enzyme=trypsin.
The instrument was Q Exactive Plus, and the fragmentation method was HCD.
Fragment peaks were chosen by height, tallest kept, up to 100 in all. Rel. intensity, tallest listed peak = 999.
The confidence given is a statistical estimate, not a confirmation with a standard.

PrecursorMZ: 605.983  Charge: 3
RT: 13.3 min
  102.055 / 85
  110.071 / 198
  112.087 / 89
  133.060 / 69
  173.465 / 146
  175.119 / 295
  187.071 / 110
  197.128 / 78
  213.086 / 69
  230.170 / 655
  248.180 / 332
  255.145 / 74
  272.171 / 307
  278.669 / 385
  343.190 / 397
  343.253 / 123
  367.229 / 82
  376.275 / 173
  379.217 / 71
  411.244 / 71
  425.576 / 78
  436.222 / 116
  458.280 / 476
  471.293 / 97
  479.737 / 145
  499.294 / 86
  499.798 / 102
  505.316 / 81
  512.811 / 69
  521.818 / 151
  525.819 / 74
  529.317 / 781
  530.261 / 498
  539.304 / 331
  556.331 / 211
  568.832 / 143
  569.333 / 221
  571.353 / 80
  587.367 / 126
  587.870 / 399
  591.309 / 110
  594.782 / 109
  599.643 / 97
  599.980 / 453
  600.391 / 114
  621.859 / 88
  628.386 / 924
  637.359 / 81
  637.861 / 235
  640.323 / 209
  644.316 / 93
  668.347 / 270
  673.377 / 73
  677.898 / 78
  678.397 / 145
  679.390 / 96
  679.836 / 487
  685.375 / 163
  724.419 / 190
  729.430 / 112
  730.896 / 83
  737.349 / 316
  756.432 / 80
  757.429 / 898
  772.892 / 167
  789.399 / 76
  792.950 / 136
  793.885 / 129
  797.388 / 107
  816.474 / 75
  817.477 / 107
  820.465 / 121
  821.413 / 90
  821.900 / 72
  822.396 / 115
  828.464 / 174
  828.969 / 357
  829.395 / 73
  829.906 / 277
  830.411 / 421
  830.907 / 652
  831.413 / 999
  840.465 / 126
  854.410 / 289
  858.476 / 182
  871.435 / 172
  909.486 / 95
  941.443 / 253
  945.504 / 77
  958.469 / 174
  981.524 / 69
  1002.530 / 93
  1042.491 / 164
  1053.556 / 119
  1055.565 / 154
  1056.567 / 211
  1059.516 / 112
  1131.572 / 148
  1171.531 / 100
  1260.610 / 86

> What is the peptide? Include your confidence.
(tmt)-LDAVETSGEEGARPR (firm, 99%)

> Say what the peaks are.
- E immonium, 102.055
- R-NH3 immonium, 112.087
- y1, 175.119
- internal-DA, 187.071
- cleaved tag, 230.170
- y2-NH3, 255.145
- y2, 272.171
- y5++, 278.669
- y6++, 343.190
- b1, 343.253
- y3-NH3, 411.244
- y8++, 436.222
- b2, 458.280
- y9++, 479.737
- b3, 529.317
- y10++, 530.261
- y5-NH3, 539.304
- y5, 556.331
- y11++, 594.782
- prec-H2O+++, 599.980
- a4, 600.391
- b4, 628.386
- y12++, 644.316
- y6-NH3, 668.347
- y13++, 679.836
- y6, 685.375
- a5, 729.430
- y14++, 737.349
- b5, 757.429
- b13++, 772.892
- y7-NH3, 797.388
- b14++, 821.413
- b6-H2O, 840.465
- y8-NH3, 854.410
- b6, 858.476
- y8, 871.435
- y9-NH3, 941.443
- b7, 945.504
- y9, 958.469
- b8, 1002.530
- y10-NH3, 1042.491
- y10, 1059.516
- b9, 1131.572
- y11-NH3, 1171.531
- b10, 1260.610

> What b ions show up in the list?
b1, b2, b3, b4, b5, b6, b7, b8, b9, b10, b13 and b14.

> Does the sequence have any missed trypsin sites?
Zero.

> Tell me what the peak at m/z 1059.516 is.
m/z 1059.516 is identified as y10, representing the last 10 residues (TSGEEGARPR), charge 1+.